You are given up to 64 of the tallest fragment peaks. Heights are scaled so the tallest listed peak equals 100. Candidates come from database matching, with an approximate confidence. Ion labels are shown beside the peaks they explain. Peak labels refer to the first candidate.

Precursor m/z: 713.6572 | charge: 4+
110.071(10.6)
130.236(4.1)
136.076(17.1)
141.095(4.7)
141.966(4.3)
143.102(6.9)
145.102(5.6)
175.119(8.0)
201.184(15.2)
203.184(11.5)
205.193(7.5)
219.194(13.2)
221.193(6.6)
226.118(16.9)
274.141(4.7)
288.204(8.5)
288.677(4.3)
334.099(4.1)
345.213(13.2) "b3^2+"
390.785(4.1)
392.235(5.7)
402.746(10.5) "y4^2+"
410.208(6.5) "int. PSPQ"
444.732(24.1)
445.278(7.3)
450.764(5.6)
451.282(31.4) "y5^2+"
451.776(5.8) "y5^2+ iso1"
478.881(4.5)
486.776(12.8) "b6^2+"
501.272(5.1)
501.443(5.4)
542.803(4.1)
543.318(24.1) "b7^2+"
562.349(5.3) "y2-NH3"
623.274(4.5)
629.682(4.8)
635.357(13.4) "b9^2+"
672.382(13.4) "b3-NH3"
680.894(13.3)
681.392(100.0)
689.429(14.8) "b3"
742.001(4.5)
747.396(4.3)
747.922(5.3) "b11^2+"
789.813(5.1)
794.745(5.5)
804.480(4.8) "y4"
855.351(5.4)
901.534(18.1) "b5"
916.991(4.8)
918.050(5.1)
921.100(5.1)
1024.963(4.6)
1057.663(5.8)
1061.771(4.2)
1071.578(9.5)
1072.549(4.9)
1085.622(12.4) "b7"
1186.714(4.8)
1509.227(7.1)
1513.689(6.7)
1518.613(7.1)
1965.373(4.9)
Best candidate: [iTRAQ8plex]-RLDPDAIPSPQLTELPPQQK[iTRAQ8plex] [0.90]
Molecular formula: C113[13C]14H211N33[15N]2O38
Mass error: -2.4 ppm
Bond coverage: 8 of 19
Observed mass: 2850.600 Da
Order taken from the database: R1-D3, P4-D5, P8-S9, P10-Q11, L12-L15, P17-K20

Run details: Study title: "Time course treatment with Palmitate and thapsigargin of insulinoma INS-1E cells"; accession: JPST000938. The sample was sourced from Rattus rattus. Recorded for this sample: material: INS-1E insulinoma cells; strain: INS-1E. Enzymatic digestion was performed using trypsin. Peptides were fragmented with HCD and the spectra were recorded on LTQ Orbitrap Velos.